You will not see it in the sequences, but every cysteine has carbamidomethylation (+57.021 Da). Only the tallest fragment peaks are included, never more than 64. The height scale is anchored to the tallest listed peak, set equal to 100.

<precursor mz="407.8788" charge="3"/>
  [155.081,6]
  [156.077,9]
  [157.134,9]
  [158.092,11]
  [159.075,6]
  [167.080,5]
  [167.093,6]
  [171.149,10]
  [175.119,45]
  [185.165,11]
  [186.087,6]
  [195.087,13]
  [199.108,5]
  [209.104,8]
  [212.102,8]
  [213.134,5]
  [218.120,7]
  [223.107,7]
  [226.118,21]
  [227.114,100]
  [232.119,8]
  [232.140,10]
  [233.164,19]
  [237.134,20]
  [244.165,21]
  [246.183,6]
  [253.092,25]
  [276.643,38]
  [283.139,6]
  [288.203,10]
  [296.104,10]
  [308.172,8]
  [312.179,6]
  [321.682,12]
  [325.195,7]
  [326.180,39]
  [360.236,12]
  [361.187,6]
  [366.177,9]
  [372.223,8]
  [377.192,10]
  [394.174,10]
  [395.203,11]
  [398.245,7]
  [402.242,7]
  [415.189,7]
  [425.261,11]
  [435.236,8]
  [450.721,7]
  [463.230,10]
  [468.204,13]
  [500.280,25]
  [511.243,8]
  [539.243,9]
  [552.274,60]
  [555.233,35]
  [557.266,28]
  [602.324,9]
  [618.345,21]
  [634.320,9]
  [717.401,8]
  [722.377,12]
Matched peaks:
227.114: y2 +HA
326.180: y3 +V
552.274: y5 +PE
276.643: y5^2
722.377: y7 +GL
557.266: b6
209.104: y2-H2O
308.172: y3-H2O
366.177: int(EVH)
415.189: int(NDKG)
463.230: int(PEVH)
Peptide: AANDKGLPEVHA, 0.90
Modifications: none
Precursor error: -0.3 ppm
Matched intensity: 35%
Backbone bonds with an ion: 5 of 11
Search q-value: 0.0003
Protein match: Efflux pump membrane transporter (mexF, Q9I0Y8)
Protein's organism: Pseudomonas aeruginosa
Order not fixed by the main ion series: A1-K5, P8-E9, H11-A12

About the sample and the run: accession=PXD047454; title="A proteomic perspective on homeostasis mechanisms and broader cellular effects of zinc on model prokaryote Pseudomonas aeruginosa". Organism: Pseudomonas aeruginosa PAO1. Sample details: material: cells; medium: M9 minimal medium; time: 16 h (mid-log phase). The proteins had been digested by trypsin. Measured on Q Exactive.